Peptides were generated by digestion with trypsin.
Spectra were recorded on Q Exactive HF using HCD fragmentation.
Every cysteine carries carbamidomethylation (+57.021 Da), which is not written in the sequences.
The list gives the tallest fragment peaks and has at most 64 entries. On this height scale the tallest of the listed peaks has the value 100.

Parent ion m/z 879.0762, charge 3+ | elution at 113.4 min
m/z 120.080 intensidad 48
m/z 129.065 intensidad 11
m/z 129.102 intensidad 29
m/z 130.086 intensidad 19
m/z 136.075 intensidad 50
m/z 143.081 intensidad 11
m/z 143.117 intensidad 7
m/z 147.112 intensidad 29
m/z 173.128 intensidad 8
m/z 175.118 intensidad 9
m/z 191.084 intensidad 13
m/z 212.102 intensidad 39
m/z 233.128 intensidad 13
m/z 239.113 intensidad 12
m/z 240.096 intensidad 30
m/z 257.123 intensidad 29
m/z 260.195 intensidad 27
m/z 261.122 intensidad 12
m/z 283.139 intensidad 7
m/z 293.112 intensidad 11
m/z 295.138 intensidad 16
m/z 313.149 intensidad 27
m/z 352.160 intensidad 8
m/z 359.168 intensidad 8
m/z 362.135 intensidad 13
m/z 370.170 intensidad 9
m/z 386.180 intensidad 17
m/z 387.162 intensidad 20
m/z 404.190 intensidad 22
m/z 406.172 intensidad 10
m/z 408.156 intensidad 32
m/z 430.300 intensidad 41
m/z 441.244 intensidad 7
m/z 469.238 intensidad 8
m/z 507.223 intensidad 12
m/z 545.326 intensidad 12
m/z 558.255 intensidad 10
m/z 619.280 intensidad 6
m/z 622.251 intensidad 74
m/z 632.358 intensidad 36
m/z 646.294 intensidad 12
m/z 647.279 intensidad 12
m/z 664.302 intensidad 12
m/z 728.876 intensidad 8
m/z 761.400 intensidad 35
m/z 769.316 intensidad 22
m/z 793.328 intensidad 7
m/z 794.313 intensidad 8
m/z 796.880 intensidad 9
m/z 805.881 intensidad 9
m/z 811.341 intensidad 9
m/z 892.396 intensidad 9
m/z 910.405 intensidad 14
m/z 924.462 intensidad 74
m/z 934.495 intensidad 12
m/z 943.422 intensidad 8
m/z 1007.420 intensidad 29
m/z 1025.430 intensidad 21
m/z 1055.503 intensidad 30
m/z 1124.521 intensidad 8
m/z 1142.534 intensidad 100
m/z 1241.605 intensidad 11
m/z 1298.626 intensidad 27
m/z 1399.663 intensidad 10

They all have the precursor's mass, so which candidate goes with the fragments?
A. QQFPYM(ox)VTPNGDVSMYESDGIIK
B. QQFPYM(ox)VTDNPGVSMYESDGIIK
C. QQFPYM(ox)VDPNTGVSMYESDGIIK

The answer is QQFPYM(ox)VDPNTGVSMYESDGIIK, option C.

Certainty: 0.99
Marked peaks: Imm-F 120.080, y1-H2O 129.102, y1-NH3 130.086, Imm-Y 136.075, y1 147.112, PN internal 212.102, PY-CO internal 233.128, b2-H2O 239.113, b2-NH3 240.096, b2 257.123, y2 260.195, PY internal 261.122, YE internal 293.112, PNT-H2O internal 295.138, PNT internal 313.149, M(ox)VD internal 362.135, PNTG internal 370.170, b3-H2O 386.180, b3-NH3 387.162, b3 404.190, PYM(ox) internal 408.156, y4 430.300, PNTGV internal 469.238, PYM(ox)V internal 507.223, y5 545.326, PYM(ox)VD internal 622.251, y6 632.358, b5-H2O 646.294, b5-NH3 647.279, b5 664.302, y7 761.400, b6-H2O 793.328, b6-NH3 794.313, y15-H2O^2 796.880, y15^2 805.881, b6 811.341, b7-H2O 892.396, b7 910.405, y8 924.462, b8-H2O 1007.420, b8 1025.430, y9 1055.503, y10-H2O 1124.521, y10 1142.534, y11 1241.605, y12 1298.626, y13 1399.663